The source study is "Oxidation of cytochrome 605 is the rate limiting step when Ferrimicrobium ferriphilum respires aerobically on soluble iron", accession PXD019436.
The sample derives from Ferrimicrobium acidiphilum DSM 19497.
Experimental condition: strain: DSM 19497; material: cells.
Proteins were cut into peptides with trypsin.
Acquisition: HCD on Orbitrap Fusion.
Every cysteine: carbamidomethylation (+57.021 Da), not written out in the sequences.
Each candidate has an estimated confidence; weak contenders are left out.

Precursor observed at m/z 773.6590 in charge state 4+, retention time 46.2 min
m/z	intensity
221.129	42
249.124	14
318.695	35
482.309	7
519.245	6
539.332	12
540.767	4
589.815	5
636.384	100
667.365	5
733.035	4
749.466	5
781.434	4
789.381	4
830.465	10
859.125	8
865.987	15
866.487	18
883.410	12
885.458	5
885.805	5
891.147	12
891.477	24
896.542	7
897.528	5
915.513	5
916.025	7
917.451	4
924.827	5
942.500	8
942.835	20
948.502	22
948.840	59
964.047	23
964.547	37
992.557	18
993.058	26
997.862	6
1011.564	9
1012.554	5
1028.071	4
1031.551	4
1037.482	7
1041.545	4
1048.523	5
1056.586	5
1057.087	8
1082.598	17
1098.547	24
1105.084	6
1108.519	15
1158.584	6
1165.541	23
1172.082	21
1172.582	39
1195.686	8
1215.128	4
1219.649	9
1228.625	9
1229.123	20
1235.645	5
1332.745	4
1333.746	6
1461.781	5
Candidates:
* TFATPHGGGGPGAGPVAVVEHLADFLPGPLPR, 99%
PTMs: none
Theoretical neutral mass: 3090.6039 Da
Precursor error: +1.0 ppm
Explained intensity: 84%
Cleavages seen: 21 of 31
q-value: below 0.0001
From protein: glycine dehydrogenase (aminomethyl-transferring) (gcvPB, A0A0D8FXH1)
Location: 289-320
Organism: Ferrimicrobium acidiphilum
Measured neutral mass: 3090.607 Da
Order not shown by the fragments: T1-F2, P5-G10, P29-R32
Fragment ions: 636.384 y6, 948.840 y30^3 iso1, 221.129 a2, 1172.582 b25^2 iso1, 964.547 y18^2 iso1, 318.695 y6^2, 993.058 y19^2 iso1, 891.477 y28^3 iso1, 1098.547 b24^2, 964.047 y18^2, 1165.541 b14, 948.502 y30^3, 1172.082 b25^2, 1229.123 b26^2 iso1, 992.557 y19^2, 866.487 y16^2 iso1, 1082.598 y10, 1108.519 b13, 865.987 y16^2, 249.124 b2, 891.147 y28^3, 539.332 y5, 883.410 b10, 830.465 y15^2, 1228.625 b26^2, 1011.564 y9, 1057.087 y21^2 iso1, 1195.686 y11, 896.542 y8, 1037.482 b12, 482.309 y4, 1333.746 y12 iso1, 519.245 b12^2, 749.466 y7, 924.827 y29^3, 1461.781 y13, 915.513 y17^2, 1056.586 y21^2, 1332.745 y12, 1028.071 y20^2